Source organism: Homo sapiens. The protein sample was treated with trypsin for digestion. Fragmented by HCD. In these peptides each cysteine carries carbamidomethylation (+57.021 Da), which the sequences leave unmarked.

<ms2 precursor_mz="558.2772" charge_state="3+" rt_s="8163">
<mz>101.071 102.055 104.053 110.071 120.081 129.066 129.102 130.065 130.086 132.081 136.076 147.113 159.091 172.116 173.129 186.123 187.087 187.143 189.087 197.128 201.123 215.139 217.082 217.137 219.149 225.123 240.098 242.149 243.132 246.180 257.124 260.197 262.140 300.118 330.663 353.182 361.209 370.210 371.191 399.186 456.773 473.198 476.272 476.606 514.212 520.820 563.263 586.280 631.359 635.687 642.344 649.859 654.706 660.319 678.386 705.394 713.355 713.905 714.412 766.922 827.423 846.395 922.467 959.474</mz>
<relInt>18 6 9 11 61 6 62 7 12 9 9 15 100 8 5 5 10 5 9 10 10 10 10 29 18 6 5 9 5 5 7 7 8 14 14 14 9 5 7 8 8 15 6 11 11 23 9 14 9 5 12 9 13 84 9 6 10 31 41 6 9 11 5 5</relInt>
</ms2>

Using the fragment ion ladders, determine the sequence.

Given a precursor m/z of 558.2772 and a charge of 3+, the neutral mass equals 1671.810 Da.

y ladder from the C-terminus, baseline water + proton = 19.018:
y1 147.113: +128.095 = K
y2 262.140: +115.027 = D
y3 361.209: +99.069 = V
y5 563.263: +202.054 = a gap that may be D + S (this step gives no order)
y6 660.319: +97.056 = P
y7 846.395: +186.076 = W
y8 959.474: +113.079 = L/I
MH+ minus the last y ion: 713.34 = a gap of unknown composition

b-ion ladder, read starting at the N-terminus, from a single proton (1.007):
b2 217.082: +216.075 = a gap that may be D + T, or E + S (this step gives no order)
b4 473.198: +256.116 = perhaps Q + Q
b5 586.280: +113.082 = L/I
b7 827.423: +241.143 = a gap that may be L/I + Q (this step gives no order)

From b 586.280, y 959.474 and the neutral mass: 128.07 = Q

These steps get as far as (216.075 Da)(256.116 Da)LQLWP(202.054 Da)VDK, leaving the gaps open. Each L may be isoleucine.

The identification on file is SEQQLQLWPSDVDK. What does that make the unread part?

216.075: SE, 216.075 by calculation
256.116: QQ, 256.117 by calculation
202.054: SD, 202.059 by calculation
Its calculated mass is 1671.810 Da, and the precursor gives 1671.810.

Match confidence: confident
Marked peaks:
m/z 101.071: immonium Q
m/z 102.055: immonium E
m/z 129.102: y1-18
m/z 130.086: y1-17
m/z 147.113: y1
m/z 159.091: immonium W
m/z 189.087: a2
m/z 217.082: b2
m/z 262.140: y2
m/z 300.118: internal-PSD
m/z 330.663: y6^2
m/z 361.209: y3
m/z 370.210: internal-QQL
m/z 399.186: internal-PSDV
m/z 473.198: b4
m/z 514.212: internal-PSDVD
m/z 563.263: y5
m/z 586.280: b5
m/z 660.319: y6
m/z 827.423: b7
m/z 846.395: y7
m/z 959.474: y8